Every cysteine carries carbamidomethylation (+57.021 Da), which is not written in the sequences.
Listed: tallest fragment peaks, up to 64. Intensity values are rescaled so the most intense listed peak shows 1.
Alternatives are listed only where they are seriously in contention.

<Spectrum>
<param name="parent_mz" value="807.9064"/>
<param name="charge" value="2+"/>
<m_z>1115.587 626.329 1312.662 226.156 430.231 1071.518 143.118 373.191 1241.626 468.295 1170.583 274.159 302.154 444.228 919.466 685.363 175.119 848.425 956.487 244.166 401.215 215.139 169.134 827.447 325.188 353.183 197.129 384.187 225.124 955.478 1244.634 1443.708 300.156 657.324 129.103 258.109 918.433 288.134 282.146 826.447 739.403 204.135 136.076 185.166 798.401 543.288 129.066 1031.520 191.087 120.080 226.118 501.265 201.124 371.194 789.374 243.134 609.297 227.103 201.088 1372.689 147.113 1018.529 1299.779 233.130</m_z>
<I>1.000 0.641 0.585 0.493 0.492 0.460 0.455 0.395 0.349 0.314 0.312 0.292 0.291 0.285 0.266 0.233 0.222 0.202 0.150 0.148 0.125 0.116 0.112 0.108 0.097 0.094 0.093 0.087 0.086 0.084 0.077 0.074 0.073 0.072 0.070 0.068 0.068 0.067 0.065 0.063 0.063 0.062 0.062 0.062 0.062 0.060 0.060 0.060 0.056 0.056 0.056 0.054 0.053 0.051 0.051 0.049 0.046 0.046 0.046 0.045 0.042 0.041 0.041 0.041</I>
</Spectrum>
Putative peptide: ELGAEPVAYGPGLADR (very strong)
Modifications: none; Calculated monoisotopic mass: 1613.8049 Da; Precursor mass error: -4.1 ppm; Bond coverage: 9 of 15; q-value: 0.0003; Source protein: Quinone oxidoreductase 1 (qorA3, A0ABY3YSN1); Residues whose order the peaks leave open: E1-L2, G10-D15
Explained peaks:
Y immonium	136.08
y1	175.12
a2	215.14
b2-H2O	225.12
b2	243.13
internal-GAE	258.11
b3-H2O	282.15
b3	300.16
internal-GPGL	325.19
b4-H2O	353.18
b4	371.19
y7	685.36
y8	848.43
y9	919.47
y10	1018.53
y11	1115.59
y12	1244.63
y14	1372.69

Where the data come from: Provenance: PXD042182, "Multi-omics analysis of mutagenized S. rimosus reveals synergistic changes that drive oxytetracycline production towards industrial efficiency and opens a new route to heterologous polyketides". The sample is from Streptomyces rimosus subsp. rimosus. Conditions of this sample: material: cells. Digest: trypsin. Measured on Q Exactive HF. Fragments with a clear isotope pattern were recalculated as singly charged ions.